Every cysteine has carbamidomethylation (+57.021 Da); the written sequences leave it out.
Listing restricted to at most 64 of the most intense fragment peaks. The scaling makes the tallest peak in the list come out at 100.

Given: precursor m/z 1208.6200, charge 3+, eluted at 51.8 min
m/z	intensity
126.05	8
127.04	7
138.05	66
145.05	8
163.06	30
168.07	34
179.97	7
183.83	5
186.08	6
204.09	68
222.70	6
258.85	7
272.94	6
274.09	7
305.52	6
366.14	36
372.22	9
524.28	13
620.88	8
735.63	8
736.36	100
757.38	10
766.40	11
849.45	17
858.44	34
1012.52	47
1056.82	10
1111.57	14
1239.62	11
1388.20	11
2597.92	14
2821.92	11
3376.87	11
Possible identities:
1. SDRIDAVTPTLGSSNNQLNSSLLQVYIPDYSVR picked at isotope +1 | 85%
Bond coverage: 8 of 32
Neutral mass: 3622.838 Da (M+1 peak)
Residues the ladder does not order: S1-V7, P9-L23, P28-D29, Y30-R33
Peak identities:
736.36,y6
1012.52,y8
858.44,b8
849.45,y7
1111.57,y9
524.28,y4
1239.62,y10
757.38,b7

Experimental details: Species of origin: Homo sapiens. The peptides come from proteins digested with trypsin. Dissociation method: HCD.